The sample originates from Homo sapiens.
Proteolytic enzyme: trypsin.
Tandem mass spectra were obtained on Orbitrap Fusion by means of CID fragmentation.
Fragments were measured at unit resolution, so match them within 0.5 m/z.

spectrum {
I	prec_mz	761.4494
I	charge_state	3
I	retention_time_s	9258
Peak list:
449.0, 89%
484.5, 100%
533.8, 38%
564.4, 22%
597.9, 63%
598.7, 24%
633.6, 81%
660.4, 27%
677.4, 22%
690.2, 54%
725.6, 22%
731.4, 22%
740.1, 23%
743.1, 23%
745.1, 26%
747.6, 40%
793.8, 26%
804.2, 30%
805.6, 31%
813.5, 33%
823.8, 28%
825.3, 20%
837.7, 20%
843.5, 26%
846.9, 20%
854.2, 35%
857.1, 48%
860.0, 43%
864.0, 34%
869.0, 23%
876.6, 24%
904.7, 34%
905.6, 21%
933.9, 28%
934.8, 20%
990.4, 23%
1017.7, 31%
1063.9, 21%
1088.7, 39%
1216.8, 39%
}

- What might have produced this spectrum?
  (+304.21)-IGGQVHAVQALVQLFLER - confident, 99%

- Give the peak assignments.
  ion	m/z
y_4	564.4
y_5	677.4
y_6	805.6
y_8	1017.7
y_9	1088.7
y_10	1216.8
b_6^2	449.0
b_7^2	484.5
b_8^2	533.8
b_9^2	597.9
b_10^2	633.6
b_11^2	690.2
b_14^2	860.0
b_15^2	933.9
b_16^2	990.4
b_4 or y_5-NH3	660.4
y_7 or y_16^2	904.7

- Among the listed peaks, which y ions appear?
  y4, y5, y6, y8, y9 and y10.

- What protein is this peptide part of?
  Wings apart-like protein homolog (WAPL, Q7Z5K2), residues 1026 to 1043.

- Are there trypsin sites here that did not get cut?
  Missed cleavages: none.